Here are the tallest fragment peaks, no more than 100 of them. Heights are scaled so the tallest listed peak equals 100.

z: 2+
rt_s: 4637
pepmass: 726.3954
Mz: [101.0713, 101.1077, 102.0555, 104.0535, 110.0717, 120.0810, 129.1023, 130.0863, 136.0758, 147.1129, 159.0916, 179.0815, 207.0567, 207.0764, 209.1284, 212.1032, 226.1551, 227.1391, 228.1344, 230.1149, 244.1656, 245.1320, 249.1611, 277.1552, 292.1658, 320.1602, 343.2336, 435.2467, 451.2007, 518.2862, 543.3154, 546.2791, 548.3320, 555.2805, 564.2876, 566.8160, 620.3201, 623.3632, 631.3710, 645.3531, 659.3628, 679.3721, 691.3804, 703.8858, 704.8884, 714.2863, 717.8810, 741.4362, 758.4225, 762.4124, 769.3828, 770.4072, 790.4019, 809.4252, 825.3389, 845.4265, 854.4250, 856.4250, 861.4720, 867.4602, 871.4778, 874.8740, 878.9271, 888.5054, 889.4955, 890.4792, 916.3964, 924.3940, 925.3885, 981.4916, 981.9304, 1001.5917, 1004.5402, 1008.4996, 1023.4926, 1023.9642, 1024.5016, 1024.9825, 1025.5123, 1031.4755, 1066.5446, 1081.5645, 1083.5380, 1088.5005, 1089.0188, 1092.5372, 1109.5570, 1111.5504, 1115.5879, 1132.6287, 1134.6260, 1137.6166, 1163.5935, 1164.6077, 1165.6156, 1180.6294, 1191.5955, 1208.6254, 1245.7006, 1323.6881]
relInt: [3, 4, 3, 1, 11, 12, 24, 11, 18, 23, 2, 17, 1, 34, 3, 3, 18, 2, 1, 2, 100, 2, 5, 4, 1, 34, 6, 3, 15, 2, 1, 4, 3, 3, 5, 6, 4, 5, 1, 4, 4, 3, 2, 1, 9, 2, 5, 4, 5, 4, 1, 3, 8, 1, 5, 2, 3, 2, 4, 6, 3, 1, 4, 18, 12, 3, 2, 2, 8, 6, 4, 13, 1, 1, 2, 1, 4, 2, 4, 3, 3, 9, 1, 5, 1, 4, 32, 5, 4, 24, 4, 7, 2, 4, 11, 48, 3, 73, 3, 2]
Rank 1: (+43.01)-YIMIFRNQVPK [near certain, 99%]
Formula: C67H106N18O16S
Calculated monoisotopic mass: 1450.7755 Da
Precursor error: +0.5 ppm
Share of listed intensity explained: 73%
Protein's organism: Homo sapiens
Assignments:
- immonium Q, 101.0713
- immonium K, 101.1077
- immonium M, 104.0535
- immonium F, 120.0810
- y(1)-H2O, 129.1023
- y(1)-NH3, 130.0863
- immonium Y, 136.0758
- y(1), 147.1129
- a(1), 179.0815
- b(1), 207.0764
- y(2)-H2O, 226.1551
- y(2)-NH3, 227.1391
- QV internal, 228.1344
- y(2), 244.1656
- IM internal, 245.1320
- a(2), 292.1658
- b(2), 320.1602
- y(3), 343.2336
- b(3), 451.2007
- b(4)-H2O, 546.2791
- b(8) 2+, 555.2805
- b(4), 564.2876
- y(9) 2+, 566.8160
- y(10) 2+, 623.3632
- p-NH3 2+, 717.8810
- y(6), 741.4362
- b(6), 867.4602
- y(7)-NH3, 871.4778
- y(7), 888.5054
- b(7), 981.4916
- y(8), 1001.5917
- a(8), 1081.5645
- b(8)-NH3, 1092.5372
- b(8), 1109.5570
- y(9), 1132.6287
- a(9), 1180.6294
- b(9)-NH3, 1191.5955
- b(9), 1208.6254

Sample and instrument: Source organism: Homo sapiens. Sample details: strain: U2OS; treatment: untreated; time: 0 h; extract: His10-SUMO-2 conjugate purification (denaturing). Protein digestion was performed with trypsin. Note that fragmentation was by HCD.